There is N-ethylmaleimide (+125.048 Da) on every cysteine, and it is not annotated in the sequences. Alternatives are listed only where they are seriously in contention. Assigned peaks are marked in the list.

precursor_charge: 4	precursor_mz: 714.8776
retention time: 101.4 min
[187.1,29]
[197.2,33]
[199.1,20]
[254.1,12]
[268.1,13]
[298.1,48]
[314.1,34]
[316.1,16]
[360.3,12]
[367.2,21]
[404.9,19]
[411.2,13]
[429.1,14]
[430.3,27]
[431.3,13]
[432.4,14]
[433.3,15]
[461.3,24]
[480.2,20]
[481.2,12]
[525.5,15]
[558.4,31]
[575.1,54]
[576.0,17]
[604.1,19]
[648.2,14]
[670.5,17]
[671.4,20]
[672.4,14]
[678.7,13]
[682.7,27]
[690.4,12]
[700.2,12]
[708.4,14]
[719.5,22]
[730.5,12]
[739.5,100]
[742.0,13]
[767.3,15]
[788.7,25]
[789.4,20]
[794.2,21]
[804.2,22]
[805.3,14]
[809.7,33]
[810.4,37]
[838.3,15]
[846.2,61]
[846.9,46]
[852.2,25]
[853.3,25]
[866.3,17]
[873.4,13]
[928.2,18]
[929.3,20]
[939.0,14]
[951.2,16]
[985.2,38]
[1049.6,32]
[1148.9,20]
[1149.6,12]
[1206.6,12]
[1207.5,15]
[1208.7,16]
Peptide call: unassigned
Neutral mass: 2855.481 Da

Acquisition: Species listed for the study: Homo sapiens and Mus musculus. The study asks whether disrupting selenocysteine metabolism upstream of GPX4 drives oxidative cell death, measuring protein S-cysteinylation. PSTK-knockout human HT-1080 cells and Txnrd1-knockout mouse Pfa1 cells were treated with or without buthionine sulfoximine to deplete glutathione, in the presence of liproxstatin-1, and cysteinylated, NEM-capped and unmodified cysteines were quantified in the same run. Sample details: extract: in-gel tryptic digest. The peptides come from proteins digested with trypsin. The spectra come from Orbitrap Fusion Lumos, and fragmentation was by HCD. Fragments were measured at unit resolution, so match them within 0.5 m/z.